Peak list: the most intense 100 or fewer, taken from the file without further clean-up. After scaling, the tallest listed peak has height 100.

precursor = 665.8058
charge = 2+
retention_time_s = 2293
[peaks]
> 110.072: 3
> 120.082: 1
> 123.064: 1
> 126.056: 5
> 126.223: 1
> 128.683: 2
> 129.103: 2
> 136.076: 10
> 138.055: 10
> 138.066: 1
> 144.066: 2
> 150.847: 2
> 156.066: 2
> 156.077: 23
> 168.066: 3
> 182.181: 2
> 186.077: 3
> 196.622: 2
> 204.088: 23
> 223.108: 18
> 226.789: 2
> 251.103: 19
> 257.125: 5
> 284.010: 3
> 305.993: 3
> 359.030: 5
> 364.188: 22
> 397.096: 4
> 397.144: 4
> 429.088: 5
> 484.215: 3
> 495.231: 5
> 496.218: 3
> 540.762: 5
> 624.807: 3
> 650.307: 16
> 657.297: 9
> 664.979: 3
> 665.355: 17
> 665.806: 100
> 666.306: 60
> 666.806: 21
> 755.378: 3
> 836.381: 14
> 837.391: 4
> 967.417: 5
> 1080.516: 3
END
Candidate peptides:
- SYLMWHQQTH	firm
Modified residues: none
Explained intensity: 76%
Bonds covered: 6 of 9
Peak assignments:
665.806	prec++
666.306	prec++ isotope
156.077	y1
364.188	b3
666.806	prec++ 2nd isotope
251.103	b2
223.108	a2
650.307	y5
836.381	y6
136.076	imm Y
657.297	prec-NH3++
257.125	y2
540.762	y8++
967.417	y7
495.231	b4
837.391	y6 isotope
110.072	imm H
1080.516	y8
484.215	y7++
496.218	y4-NH3
138.066	y1-H2O

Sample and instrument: The sample was taken from Homo sapiens. Peptide fragmentation: HCD.